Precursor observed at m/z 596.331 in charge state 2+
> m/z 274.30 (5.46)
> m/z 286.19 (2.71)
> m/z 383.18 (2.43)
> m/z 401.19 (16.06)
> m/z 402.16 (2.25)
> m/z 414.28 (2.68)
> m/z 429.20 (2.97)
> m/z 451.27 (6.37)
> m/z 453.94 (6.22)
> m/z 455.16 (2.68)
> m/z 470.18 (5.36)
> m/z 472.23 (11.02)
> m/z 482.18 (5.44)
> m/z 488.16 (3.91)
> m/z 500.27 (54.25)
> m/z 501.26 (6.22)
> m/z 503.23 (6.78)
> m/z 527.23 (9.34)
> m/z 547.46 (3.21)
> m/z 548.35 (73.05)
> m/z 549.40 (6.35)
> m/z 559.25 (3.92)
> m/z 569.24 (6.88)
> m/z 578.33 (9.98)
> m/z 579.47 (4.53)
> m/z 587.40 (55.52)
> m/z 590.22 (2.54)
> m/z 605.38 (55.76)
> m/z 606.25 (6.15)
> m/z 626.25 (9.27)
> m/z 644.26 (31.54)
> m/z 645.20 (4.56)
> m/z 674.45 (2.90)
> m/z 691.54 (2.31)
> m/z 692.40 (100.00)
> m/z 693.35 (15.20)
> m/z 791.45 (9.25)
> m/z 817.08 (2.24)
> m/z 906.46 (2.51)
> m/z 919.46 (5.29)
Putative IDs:
1) ADVDVSGPK(tmtpro) (prob. 0.99)
Molecular formula: C45[13C]7H87N11[15N]2O18
Calculated mass: 1190.6468 Da
Bonds covered: 6 of 8
Source protein: Neuroblast differentiation-associated protein AHNAK (AHNAK, Q09666)
Protein's organism: Homo sapiens
Peak annotations: 451.27 (y1) | 548.35 (y2) | 605.38 (y3) | 692.40 (y4) | 791.45 (y5) | 906.46 (y6) | 453.94 (y6²⁺) | 286.19 (b3) | 401.19 (b4) | 500.27 (b5) | 644.26 (b7) | 674.45 (y4-H2O) | 383.18 (b4-H2O) | 482.18 (b5-H2O) | 569.24 (b6-H2O) | 626.25 (b7-H2O) | 472.23 (a5) | 559.25 (a6) | 402.16 (b4 M+1) | 501.26 (b5 M+1) | 549.40 (y2 M+1) | 606.25 (y3 M+1) | 645.20 (b7 M+1) | 693.35 (y4 M+1)

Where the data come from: The sample was sourced from Homo sapiens. Enzymatic digestion was performed using trypsin. Tandem mass spectra were obtained on Orbitrap Fusion Lumos by means of CID fragmentation. Fragment masses are of low resolution, good to about 0.5 m/z.